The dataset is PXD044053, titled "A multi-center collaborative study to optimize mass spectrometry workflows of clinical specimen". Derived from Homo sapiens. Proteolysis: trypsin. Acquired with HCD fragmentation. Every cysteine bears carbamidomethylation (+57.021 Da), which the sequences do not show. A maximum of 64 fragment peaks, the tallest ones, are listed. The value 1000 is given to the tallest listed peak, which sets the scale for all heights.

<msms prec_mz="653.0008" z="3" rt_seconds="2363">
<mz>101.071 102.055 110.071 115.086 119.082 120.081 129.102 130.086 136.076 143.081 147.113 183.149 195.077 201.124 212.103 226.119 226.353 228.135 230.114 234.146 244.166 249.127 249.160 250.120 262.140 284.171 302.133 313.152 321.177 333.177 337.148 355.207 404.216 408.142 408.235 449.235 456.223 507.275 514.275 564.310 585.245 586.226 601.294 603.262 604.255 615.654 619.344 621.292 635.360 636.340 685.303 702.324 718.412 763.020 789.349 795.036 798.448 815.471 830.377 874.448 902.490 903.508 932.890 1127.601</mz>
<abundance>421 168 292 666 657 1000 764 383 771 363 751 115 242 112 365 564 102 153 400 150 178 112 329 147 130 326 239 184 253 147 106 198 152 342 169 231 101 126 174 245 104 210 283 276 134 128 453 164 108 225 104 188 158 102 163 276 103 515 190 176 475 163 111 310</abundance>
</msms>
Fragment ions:
- 129.10: y1-H2O
- 147.11: y1
- 815.47: y8
- 902.49: y9
- 619.34: y6
- 101.07: a1
- 130.09: y1-NH3
- 1127.60: y11
- 603.26: b5
- 564.31: y11++
- 449.24: y4
- 586.23: b5-NH3
- 830.38: b7
- 702.32: b6
- 313.15: PQS internal
- 408.24: y8++
- 718.41: y7
- 234.15: y2
- 507.28: y10-NH3++
- 585.25: b5-H2O
- 685.30: b6-NH3
- 798.45: y8-NH3
- 456.22: b4
Possible identities:
#1 QAQQM(+15.99)VQPQSPVAVSQSK 0.99
Modifications: oxidation on M5 | Calculated monoisotopic mass: 1955.9735 Da | Precursor error: +3.6 ppm | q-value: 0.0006 | From protein: Fibronectin (FN1, P02751) | Location: 32-49 | Organism: Homo sapiens